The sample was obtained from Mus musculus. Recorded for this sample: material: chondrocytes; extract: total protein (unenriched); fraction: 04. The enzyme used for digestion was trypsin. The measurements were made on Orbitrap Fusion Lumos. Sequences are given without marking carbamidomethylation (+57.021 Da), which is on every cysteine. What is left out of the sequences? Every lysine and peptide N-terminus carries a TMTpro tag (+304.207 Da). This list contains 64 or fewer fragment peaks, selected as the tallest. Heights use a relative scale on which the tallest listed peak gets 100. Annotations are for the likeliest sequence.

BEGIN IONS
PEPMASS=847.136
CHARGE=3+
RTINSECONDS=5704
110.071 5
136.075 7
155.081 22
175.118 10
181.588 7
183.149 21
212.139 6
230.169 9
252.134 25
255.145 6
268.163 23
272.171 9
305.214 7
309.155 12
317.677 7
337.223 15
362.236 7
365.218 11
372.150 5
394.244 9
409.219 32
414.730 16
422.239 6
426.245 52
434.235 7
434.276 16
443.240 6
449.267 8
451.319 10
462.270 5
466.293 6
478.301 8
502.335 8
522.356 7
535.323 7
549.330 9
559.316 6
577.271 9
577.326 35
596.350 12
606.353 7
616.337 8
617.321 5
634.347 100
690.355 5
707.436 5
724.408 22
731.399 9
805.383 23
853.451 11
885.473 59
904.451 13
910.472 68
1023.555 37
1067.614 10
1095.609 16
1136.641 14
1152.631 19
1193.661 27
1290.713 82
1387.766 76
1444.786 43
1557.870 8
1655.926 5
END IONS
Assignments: 175.118 (y1) | 272.171 (y2) | 426.245 (y4) | 596.350 (y6) | 724.408 (y7) | 853.451 (y8) | 910.472 (y9) | 1023.555 (y10) | 1136.641 (y11) | 1193.661 (y12) | 1290.713 (y13) | 1387.766 (y14) | 1444.786 (y15) | 1557.870 (y16) | 362.236 (b1) | 449.267 (b2) | 577.326 (b3) | 634.347 (b4) | 731.399 (b5) | 885.473 (b7) | 1095.609 (b9) | 1152.631 (b10) | 255.145 (y2-NH3) | 409.219 (y4-NH3) | 559.316 (b3-H2O) | 616.337 (b4-H2O) | 617.321 (b4-NH3) | 549.330 (a3) | 606.353 (a4) | 1067.614 (a9) | 155.081 (internal-GP) | 252.134 (internal-GPP) | 268.163 (internal-GPI) | 309.155 (internal-GPPG) | 365.218 (internal-PGPI) | 372.150 (internal-GEQG) | 422.239 (internal-PGPIG) | 462.270 (internal-PPGPI) | 478.301 (internal-PPGLI) | 535.323 (internal-PPGLIG) | 305.214 (intact tag)
What it could be:
* GSQGPPGPIGPPGLIGEQGIPGPR	confident, 99%
Modified residues: only the fixed ones
Monoisotopic mass: 2538.3879 Da
Source protein: Collagen alpha-3(VI) chain (Col6a3, E9PWQ3)
Position in protein: 2225-2248